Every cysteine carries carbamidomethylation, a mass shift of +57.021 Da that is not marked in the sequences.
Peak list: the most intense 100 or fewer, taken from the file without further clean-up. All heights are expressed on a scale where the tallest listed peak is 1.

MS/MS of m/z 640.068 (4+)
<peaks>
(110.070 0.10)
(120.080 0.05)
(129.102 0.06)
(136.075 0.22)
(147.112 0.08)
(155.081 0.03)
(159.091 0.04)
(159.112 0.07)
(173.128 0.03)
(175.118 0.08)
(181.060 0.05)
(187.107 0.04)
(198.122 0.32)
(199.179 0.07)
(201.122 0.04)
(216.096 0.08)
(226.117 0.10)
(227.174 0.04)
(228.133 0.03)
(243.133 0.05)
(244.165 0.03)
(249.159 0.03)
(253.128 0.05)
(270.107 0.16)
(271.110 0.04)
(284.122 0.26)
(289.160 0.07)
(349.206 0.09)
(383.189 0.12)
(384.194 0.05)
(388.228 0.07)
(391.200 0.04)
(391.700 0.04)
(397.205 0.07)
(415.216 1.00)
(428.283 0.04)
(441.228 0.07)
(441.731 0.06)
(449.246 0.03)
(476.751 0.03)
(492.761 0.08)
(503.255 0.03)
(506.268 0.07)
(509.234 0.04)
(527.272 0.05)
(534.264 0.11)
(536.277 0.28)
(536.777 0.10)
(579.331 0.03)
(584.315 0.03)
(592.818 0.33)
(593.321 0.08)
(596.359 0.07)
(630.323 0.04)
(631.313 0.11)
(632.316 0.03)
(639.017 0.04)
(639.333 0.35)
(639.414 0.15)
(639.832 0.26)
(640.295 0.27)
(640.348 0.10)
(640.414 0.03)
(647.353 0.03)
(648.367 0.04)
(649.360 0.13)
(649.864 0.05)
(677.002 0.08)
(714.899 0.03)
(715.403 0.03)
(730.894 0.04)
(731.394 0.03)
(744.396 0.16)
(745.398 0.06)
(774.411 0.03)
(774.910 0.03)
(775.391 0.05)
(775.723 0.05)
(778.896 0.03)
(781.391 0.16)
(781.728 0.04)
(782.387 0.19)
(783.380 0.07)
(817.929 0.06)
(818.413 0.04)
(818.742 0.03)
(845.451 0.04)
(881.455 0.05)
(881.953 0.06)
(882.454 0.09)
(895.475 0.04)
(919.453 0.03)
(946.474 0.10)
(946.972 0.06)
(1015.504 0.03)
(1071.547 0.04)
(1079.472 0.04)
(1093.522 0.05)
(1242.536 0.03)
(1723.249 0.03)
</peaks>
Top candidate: SQEALHEQSSYILSSAETPARPR
Reliability: 99%
Mods: none | Formula: C108H173N33O39 | Monoisotopic mass: 2556.2568 Da | Intensity explained: 30% | Bond coverage: 14 of 22 | From protein: Ubiquitin carboxyl-terminal hydrolase 40 (USP40, Q9NVE5) | Protein positions: 1199-1221 | Order not fixed by the main ion series: S1-Q2, E3-L5, E7-Q8, A16-E17, P19-P22
Ions assigned: 175.118 is y1, 596.359 is y5, 349.206 is y6^2, 449.246 is y8^2, 492.761 is y9^2, 1071.547 is y10, 536.277 is y10^2, 592.818 is y11^2, 649.360 is y12^2, 730.894 is y13^2, 774.411 is y14^2, 817.929 is y15^2, 946.474 is y17^2, 631.313 is y17^3, 677.002 is y18^3, 781.391 is y21^3, 216.096 is b2, 579.331 is y5-17, 527.272 is y10-18^2, 1079.472 is b10-18, 1242.536 is b11-18, 110.070 is imm(H), 136.075 is imm(Y), 536.777 is y10^2 13C, 593.321 is y11^2 13C, 649.864 is y12^2 13C, 731.394 is y13^2 13C, 774.910 is y14^2 13C, 781.728 is y21^3 13C, 946.972 is y17^2 13C

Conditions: The sample under study is from Homo sapiens. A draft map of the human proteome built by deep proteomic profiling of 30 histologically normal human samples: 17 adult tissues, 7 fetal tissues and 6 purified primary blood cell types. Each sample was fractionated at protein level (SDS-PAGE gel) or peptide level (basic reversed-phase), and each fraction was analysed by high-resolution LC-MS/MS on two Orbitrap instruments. Recorded for this sample: clinical group: histologically normal; time: adult; material: ovary; extract: SDS-PAGE gel protein fractionation; method: gel fractionation, LTQ Orbitrap Elite; fraction: 07. Proteolytic enzyme: trypsin. How were the ions fragmented? By HCD.